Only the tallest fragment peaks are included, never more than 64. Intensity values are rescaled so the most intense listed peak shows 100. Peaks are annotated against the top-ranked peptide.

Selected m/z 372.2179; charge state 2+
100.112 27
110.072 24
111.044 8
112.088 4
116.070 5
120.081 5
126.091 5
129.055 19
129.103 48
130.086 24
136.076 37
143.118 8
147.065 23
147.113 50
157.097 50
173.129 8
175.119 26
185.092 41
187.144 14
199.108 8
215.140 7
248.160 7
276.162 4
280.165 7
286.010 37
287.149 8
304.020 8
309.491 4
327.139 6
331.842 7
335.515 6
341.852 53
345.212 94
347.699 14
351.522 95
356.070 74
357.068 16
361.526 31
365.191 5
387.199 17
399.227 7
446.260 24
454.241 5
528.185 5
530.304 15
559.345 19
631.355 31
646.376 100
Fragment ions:
ion	m/z
y1 +K	147.113
y2 +T	248.160
y3 +P	345.212
y4 +T	446.260
y5 +I	559.345
y6 +S	646.376
b2 +PS	185.092
b4 +IT	399.227
y1-H2O	129.103
y1-NH3	130.086
b3-H2O	280.165
a2	157.097
What it could be:
1) PSITPTK (high)
PTMs: none
Precursor mass error: -1.7 ppm
Intensity explained: 41%
Bond coverage: 6 of 6
Neutral mass: 742.421 Da
Residues whose order the peaks leave open: none

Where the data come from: Species of origin: Mus musculus. Recorded for this sample: material: brain. The enzyme used for digestion was trypsin. Instrument: Q Exactive.